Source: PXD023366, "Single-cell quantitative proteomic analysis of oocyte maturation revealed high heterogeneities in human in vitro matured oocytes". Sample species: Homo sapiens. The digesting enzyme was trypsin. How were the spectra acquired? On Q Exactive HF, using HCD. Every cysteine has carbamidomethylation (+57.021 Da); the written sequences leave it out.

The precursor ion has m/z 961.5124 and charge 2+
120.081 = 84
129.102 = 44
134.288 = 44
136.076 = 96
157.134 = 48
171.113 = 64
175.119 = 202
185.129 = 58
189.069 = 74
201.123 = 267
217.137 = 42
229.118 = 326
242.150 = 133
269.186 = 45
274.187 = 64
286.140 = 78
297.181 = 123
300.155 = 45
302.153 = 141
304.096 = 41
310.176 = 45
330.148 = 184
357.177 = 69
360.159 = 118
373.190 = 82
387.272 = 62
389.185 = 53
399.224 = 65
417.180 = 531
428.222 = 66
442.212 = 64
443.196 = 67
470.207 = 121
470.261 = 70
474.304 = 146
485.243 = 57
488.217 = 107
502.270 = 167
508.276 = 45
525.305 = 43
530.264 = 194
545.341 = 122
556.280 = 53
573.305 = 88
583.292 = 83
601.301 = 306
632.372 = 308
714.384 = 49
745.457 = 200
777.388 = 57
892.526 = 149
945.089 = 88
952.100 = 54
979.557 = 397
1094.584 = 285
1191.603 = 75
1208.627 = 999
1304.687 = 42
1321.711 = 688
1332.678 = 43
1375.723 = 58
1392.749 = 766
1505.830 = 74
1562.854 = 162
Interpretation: DLMGLAINDSFLSASLVR (prob. 0.99)
Calculated mass: 1920.9979 Da; Explained intensity: 81%; Backbone bonds with an ion: 16 of 17; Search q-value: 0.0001; Taxon: Homo sapiens; Neutral mass: 1921.010 Da; Order not fixed by the main ion series: D1-L2
What each peak is: 175.119 -> y1, 274.187 -> y2, 387.272 -> y3, 474.304 -> y4, 545.341 -> y5, 632.372 -> y6, 745.457 -> y7, 892.526 -> y8, 979.557 -> y9, 1094.584 -> y10, 1208.627 -> y11, 1321.711 -> y12, 1392.749 -> y13, 1505.830 -> y14, 1562.854 -> y15, 229.118 -> b2, 360.159 -> b3, 417.180 -> b4, 530.264 -> b5, 601.301 -> b6, 714.384 -> b7, 1191.603 -> y11-NH3, 1304.687 -> y12-NH3, 1375.723 -> y13-NH3, 583.292 -> b6-H2O, 201.123 -> a2, 389.185 -> a4, 502.270 -> a5, 573.305 -> a6, 157.134 -> int(LA-CO), 171.113 -> int(GL), 185.129 -> int(LA), 189.069 -> int(MG), 242.150 -> int(GLA), 302.153 -> int(LMG), 373.190 -> int(MGLA), 120.081 -> immonium F